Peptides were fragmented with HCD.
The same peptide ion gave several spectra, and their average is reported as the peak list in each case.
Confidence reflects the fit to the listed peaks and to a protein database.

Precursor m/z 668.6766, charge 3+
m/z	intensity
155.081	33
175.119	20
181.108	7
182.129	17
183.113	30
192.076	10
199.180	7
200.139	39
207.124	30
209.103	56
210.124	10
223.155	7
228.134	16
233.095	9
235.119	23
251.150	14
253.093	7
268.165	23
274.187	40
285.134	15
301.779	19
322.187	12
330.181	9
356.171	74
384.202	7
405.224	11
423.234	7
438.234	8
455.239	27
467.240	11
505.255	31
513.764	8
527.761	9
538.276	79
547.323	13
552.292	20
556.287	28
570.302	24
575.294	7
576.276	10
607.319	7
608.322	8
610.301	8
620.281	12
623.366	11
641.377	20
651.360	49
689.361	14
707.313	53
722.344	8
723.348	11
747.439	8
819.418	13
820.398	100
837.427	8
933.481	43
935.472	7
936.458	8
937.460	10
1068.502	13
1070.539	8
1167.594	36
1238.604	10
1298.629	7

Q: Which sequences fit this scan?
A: QVLDHLMPHLLSDVC[Carbamidomethyl]AR
P(correct): 99%
Runners-up: none found

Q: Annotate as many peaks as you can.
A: 175.12 y1, 200.14 a2, 210.12 b2-H2O, 228.13 b2, 438.23 b4-H2O, 467.24 y8^2, 505.26 y4, 527.76 b9-NH3^2, 575.29 b5-H2O, 576.28 b5-NH3, 620.28 y5, 689.36 b6-NH3, 707.31 y6, 819.42 b7-H2O, 820.40 y7, 837.43 b7, 933.48 y8, 1070.54 y9, 1167.59 y10, 1298.63 y11

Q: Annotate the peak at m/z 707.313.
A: At m/z 707.313: y6, corresponding to the last 6 residues (SDVCAR), charge 1+.

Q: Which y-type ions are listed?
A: y1, y4, y5, y6, y7, y8, y9, y10 and y11.

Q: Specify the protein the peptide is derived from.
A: Bifunctional glutamine synthetase adenylyltransferase/adenylyl-removing enzyme (glnE, P30870), residues 502 to 518.